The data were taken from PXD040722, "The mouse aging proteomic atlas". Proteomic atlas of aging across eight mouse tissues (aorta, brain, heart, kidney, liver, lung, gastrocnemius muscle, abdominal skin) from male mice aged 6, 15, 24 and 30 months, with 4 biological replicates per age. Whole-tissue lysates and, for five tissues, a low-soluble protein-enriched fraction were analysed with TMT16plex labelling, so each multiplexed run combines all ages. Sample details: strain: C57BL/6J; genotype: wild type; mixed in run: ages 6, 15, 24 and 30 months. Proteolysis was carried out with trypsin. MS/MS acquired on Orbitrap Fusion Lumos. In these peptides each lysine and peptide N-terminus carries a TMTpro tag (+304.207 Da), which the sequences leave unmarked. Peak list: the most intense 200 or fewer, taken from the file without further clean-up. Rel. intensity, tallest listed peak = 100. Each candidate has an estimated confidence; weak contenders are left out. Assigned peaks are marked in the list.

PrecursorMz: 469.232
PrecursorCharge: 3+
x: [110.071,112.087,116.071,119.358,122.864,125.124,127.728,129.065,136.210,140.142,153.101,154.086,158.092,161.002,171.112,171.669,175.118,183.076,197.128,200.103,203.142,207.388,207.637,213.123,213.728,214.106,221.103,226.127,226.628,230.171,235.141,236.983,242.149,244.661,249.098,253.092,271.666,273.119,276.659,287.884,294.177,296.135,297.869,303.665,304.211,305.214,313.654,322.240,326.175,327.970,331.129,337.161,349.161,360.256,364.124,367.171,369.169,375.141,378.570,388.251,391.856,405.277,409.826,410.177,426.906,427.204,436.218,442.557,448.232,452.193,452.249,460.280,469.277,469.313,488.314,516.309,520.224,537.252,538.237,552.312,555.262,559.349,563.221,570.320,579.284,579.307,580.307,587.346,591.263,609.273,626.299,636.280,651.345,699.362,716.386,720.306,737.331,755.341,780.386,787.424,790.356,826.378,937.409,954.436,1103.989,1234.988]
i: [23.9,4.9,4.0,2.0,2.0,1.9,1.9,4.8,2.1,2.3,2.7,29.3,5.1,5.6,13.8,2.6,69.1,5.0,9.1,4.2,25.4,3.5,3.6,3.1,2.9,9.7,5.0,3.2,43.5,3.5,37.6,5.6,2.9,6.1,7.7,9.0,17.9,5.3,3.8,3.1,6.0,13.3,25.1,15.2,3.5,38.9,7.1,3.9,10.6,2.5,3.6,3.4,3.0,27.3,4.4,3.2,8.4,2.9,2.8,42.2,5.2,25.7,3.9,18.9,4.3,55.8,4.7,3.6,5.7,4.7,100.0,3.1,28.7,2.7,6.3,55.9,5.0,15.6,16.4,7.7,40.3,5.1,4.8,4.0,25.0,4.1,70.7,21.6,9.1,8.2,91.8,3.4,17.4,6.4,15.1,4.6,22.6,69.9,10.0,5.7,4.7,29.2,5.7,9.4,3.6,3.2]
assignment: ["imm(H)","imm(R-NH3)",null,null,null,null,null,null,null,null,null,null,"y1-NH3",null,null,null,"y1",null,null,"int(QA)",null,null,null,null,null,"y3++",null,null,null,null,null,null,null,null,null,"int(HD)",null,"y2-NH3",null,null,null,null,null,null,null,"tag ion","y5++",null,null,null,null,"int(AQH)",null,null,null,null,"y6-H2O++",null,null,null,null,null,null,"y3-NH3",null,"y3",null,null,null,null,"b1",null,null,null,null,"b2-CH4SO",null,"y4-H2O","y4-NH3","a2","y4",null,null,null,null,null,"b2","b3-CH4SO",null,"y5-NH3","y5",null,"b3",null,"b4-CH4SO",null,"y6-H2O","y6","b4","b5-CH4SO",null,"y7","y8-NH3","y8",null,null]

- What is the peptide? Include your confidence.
  M(+15.99)QAEAQHDR
Estimated confidence: 99%
Alternatives: none found